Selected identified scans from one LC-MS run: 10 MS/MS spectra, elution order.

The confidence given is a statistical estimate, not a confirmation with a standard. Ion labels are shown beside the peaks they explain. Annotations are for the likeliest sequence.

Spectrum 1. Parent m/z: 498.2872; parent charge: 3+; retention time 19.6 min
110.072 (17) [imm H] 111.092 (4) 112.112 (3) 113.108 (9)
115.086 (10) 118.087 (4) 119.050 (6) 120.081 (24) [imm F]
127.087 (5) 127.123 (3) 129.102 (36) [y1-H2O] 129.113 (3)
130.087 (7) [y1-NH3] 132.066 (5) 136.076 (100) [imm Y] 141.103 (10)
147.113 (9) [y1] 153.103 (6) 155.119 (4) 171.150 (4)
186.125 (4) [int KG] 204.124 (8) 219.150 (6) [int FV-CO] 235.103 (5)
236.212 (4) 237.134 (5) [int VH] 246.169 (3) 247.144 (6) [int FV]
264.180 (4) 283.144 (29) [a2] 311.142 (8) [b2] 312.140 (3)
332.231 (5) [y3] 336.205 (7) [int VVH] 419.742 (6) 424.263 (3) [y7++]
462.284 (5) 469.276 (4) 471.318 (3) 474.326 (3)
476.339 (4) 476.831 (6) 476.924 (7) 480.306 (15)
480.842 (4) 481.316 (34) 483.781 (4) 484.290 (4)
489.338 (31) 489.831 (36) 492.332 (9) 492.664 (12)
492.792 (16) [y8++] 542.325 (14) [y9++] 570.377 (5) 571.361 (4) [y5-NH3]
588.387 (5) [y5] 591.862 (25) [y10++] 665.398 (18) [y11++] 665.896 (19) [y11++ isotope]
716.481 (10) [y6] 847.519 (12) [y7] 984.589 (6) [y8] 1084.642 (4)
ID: YFVVHMKQKGKK
Confidence in the match: near certain, 99%
Mods: none | Elemental formula: C70H113N19O15S | Calculated mass: 1491.8384 Da | Explained intensity: 56% | Taxon: Homo sapiens | Order not shown by the fragments: Q8-K9, G10-K11

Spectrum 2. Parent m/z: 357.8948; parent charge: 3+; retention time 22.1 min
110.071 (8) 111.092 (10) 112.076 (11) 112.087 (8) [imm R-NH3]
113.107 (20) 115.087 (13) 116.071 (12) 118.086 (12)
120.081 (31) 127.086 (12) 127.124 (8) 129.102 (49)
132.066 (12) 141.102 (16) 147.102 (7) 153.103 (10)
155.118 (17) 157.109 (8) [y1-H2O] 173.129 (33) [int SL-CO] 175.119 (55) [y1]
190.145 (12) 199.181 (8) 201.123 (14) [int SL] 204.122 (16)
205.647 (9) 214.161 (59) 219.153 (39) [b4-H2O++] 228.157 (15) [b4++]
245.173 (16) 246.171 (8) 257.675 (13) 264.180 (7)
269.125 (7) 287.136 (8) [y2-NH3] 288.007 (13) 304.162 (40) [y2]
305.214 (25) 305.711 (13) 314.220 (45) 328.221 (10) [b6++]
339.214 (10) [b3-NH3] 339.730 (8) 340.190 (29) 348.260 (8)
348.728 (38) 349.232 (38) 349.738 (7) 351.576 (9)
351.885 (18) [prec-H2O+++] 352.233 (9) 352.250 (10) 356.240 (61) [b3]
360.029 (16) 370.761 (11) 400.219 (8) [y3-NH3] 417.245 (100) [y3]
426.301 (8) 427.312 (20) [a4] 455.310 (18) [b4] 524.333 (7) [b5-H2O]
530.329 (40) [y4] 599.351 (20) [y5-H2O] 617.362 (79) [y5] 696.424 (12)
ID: RAKVSLIER
Confidence in the match: near certain, 99%
Mods: none | Elemental formula: C46H86N16O13 | Calculated mass: 1070.6560 Da | Explained intensity: 46% | Taxon: Homo sapiens | Order not shown by the fragments: R1-K3

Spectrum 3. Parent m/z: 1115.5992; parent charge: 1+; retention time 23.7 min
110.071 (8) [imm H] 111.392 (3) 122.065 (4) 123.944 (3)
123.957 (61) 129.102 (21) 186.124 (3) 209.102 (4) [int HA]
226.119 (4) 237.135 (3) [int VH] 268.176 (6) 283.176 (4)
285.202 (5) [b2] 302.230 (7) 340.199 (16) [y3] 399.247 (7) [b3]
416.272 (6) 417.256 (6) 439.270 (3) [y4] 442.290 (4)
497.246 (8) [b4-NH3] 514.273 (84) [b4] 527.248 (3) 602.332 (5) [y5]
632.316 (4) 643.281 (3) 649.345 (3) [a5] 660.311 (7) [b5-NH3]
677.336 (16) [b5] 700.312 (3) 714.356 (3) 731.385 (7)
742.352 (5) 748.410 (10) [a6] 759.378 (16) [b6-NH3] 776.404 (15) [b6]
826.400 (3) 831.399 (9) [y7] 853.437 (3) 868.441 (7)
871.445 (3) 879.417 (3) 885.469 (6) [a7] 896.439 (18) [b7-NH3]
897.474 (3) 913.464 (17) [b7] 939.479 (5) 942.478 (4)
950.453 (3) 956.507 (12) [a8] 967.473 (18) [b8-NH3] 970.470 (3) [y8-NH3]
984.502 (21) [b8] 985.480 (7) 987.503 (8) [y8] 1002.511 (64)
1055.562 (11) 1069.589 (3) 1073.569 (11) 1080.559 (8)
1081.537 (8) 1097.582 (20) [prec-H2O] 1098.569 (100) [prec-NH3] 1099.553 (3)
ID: KRNDYVHAL
Confidence in the match: near certain, 99%
Mods: none | Elemental formula: C49H78N16O14 | Calculated mass: 1114.5883 Da | Explained intensity: 59% | Taxon: Homo sapiens | Order not shown by the fragments: none

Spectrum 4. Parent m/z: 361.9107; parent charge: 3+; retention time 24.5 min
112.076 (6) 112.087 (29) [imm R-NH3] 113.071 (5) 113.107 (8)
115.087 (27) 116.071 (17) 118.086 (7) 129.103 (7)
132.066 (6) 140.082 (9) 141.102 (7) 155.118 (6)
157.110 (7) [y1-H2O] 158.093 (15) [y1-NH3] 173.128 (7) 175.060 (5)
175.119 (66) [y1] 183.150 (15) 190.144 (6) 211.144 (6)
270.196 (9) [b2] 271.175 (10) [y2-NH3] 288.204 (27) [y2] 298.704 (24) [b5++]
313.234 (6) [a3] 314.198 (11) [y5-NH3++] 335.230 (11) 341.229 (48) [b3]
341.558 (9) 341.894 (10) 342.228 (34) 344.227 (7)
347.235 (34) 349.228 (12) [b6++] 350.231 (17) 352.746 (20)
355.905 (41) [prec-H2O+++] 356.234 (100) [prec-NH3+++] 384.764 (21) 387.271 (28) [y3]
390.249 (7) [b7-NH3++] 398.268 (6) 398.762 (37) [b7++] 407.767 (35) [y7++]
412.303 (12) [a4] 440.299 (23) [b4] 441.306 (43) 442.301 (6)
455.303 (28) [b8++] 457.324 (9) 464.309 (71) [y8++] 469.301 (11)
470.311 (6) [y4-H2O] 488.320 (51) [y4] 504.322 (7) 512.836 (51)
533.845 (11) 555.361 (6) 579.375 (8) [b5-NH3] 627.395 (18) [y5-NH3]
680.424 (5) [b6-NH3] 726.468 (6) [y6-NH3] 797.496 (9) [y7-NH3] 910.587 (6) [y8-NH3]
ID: RLAVRTVIR
Confidence in the match: near certain, 99%
Mods: none | Elemental formula: C47H90N18O11 | Calculated mass: 1082.7036 Da | Explained intensity: 62% | Taxon: Homo sapiens | Order not shown by the fragments: none

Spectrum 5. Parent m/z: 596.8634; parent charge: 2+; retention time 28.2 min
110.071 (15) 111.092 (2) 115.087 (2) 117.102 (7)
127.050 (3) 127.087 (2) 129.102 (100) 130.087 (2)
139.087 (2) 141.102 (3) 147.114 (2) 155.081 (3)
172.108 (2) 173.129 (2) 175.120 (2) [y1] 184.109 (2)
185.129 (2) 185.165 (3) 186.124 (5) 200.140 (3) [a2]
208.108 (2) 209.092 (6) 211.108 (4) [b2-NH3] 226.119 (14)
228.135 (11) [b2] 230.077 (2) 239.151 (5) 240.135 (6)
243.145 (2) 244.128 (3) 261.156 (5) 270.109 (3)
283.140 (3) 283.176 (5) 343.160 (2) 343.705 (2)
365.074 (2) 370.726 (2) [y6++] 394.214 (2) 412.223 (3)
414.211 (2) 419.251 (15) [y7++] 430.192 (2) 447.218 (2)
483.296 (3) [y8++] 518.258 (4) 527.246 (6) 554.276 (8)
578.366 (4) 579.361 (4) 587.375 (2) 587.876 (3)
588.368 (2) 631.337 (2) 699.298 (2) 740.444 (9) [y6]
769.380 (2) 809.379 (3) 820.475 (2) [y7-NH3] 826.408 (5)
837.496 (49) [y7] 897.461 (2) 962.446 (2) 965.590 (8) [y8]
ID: VQKPPLNIQR
Confidence in the match: very likely, 90%
Mods: none | Elemental formula: C53H93N17O14 | Calculated mass: 1191.7088 Da | Explained intensity: 28% | Taxon: Homo sapiens | Order not shown by the fragments: V1-Q2, P5-Q9

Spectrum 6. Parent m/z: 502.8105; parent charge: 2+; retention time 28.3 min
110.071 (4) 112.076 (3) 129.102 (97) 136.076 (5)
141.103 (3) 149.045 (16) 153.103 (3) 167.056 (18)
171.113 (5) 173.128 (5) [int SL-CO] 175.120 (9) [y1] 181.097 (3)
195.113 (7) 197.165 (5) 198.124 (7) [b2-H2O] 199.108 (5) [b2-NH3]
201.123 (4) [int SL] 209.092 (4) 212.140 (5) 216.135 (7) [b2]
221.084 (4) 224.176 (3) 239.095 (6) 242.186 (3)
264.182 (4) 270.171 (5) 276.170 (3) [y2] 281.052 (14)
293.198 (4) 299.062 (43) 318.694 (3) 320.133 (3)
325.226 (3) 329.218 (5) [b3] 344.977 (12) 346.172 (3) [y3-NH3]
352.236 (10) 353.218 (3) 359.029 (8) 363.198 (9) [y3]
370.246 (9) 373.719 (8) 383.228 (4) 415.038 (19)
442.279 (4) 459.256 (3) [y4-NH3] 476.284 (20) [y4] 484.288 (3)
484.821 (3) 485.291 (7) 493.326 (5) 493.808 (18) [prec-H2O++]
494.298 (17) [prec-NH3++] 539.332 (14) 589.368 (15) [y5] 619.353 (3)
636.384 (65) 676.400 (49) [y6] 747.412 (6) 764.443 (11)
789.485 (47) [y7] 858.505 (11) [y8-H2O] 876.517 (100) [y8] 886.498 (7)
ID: KSLSIISTR
Confidence in the match: near certain, 99%
Mods: none | Elemental formula: C43H81N13O14 | Calculated mass: 1003.6026 Da | Explained intensity: 41% | Taxon: Homo sapiens | Order not shown by the fragments: none

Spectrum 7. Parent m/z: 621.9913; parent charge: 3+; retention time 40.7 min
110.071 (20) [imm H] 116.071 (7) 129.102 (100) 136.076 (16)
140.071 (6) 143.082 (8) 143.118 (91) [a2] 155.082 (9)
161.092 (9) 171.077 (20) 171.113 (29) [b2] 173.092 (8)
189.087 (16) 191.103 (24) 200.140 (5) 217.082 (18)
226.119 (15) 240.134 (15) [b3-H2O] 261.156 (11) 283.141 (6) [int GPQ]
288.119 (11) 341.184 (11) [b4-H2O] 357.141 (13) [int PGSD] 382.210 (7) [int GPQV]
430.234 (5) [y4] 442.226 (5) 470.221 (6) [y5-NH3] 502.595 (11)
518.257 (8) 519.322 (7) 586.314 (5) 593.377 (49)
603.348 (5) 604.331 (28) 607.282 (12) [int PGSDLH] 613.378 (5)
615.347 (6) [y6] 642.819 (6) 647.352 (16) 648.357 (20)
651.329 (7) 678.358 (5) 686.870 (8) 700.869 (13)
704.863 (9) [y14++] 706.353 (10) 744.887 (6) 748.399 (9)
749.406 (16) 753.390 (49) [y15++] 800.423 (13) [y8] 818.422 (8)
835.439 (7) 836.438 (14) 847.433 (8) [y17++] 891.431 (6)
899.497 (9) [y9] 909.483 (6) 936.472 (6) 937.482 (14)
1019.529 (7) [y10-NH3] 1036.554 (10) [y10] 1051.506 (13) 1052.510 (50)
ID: GISTPGSDLHVNAKGPQVS
Confidence in the match: very likely, 90%
Mods: none | Elemental formula: C79H130N24O28 | Calculated mass: 1862.9486 Da | Explained intensity: 33% | Taxon: Homo sapiens | Order not shown by the fragments: G1-I2, S3-T4, G6-L9, N12-A13, K14-G15, P16-S19

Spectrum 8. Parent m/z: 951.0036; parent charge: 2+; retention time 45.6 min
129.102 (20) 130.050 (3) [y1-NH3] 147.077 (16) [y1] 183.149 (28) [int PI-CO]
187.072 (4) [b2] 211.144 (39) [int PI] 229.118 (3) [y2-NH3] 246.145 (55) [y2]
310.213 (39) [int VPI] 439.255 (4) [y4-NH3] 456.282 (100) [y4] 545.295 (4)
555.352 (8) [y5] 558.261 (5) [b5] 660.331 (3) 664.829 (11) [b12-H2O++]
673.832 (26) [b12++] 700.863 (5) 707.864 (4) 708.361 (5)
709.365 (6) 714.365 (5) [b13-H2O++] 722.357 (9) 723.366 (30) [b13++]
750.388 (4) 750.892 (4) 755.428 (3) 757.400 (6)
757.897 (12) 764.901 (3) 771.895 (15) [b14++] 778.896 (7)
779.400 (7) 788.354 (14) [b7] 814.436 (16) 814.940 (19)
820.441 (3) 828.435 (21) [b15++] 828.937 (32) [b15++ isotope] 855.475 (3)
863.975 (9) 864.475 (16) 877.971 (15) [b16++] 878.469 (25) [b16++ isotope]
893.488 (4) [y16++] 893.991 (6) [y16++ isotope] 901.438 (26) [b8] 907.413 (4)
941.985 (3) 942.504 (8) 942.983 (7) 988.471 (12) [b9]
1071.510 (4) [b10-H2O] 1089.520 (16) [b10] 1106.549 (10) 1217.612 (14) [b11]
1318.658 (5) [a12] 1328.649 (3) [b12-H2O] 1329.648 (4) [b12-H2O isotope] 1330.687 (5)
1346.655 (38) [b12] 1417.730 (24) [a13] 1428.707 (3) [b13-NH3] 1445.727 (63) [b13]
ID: DASQRTEISTKEVPIVQ
Confidence in the match: near certain, 99%
Mods: none | Elemental formula: C80H137N23O30 | Calculated mass: 1899.9902 Da | Explained intensity: 78% | Taxon: Homo sapiens | Order not shown by the fragments: S3-R5, T6-E7

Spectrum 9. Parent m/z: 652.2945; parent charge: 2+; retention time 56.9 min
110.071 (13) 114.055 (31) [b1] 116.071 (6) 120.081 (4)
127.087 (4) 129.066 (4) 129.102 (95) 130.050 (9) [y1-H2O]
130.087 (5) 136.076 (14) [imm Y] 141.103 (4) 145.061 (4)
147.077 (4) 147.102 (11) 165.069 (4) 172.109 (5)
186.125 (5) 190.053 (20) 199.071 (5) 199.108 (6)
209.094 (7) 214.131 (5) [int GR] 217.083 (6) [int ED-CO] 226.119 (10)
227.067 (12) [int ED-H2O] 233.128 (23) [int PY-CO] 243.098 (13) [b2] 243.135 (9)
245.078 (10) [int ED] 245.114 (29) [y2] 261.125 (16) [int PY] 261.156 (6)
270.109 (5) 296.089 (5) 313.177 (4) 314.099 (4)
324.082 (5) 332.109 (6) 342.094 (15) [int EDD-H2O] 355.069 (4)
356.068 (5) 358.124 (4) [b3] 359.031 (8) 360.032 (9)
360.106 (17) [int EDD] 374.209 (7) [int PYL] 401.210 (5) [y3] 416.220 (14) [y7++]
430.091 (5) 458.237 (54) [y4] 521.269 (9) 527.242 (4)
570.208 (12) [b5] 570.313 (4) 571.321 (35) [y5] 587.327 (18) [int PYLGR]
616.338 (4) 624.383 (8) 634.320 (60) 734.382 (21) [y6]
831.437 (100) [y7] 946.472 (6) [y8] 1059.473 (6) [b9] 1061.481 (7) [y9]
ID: [Acetyl]-AEDDPYLGRPE
Confidence in the match: near certain, 99%
Mods: acetylation on the N-terminus | Elemental formula: C56H82N14O22 | Calculated mass: 1302.5728 Da | Explained intensity: 56% | Taxon: Homo sapiens | Order not shown by the fragments: P10-E11

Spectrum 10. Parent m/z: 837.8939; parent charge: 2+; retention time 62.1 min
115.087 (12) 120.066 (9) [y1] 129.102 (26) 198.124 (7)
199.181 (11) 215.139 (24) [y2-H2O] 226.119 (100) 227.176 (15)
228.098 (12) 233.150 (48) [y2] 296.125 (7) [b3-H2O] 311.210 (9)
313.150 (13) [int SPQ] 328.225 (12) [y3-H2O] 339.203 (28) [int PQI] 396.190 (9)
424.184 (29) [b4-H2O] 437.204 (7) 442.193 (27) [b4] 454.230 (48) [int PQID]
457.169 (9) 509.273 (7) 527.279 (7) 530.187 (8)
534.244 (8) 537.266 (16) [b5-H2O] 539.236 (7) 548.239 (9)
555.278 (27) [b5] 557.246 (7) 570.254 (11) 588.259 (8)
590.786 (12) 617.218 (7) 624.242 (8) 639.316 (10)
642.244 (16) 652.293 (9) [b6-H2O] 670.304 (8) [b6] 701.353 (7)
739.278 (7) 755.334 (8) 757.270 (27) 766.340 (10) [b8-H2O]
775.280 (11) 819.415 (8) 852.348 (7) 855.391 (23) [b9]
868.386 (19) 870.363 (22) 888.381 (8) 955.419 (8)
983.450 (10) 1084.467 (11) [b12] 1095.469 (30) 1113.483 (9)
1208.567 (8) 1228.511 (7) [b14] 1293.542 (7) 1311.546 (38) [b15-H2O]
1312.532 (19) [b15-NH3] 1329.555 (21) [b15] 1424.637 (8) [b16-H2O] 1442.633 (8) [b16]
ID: ESPQIDGGAGGDSGTLLT
Confidence in the match: near certain, 99%
Mods: none | Elemental formula: C68H111N19O30 | Calculated mass: 1673.7744 Da | Explained intensity: 46% | Taxon: Homo sapiens | Order not shown by the fragments: E1-Q4, G7-A9, G10-D12, S13-G14

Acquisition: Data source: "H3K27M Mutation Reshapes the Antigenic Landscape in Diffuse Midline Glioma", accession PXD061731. The sample originates from Homo sapiens. The study asks how the H3K27M histone mutation shapes HLA class I peptide presentation in paediatric diffuse midline glioma. Patient-derived H3K27M-mutant cell lines and isogenic lines with the mutant allele knocked out were profiled by immunopeptidomics, basal and after IFN-gamma stimulation. This subset holds the untreated BT245 parental and knockout samples, each as two acetonitrile fraction pools. The sample: strain: BT245; material: cells; genotype: H3K27M knockout (mutant H3F3A allele disrupted); health: diffuse midline glioma, H3K27-altered; treatment: untreated; medium: tumour stem medium; extract: HLA class I immunoprecipitation (W6/32). The peptides were analyzed without enzymatic digestion. Data were collected with HCD fragmentation on Orbitrap Exploris 480.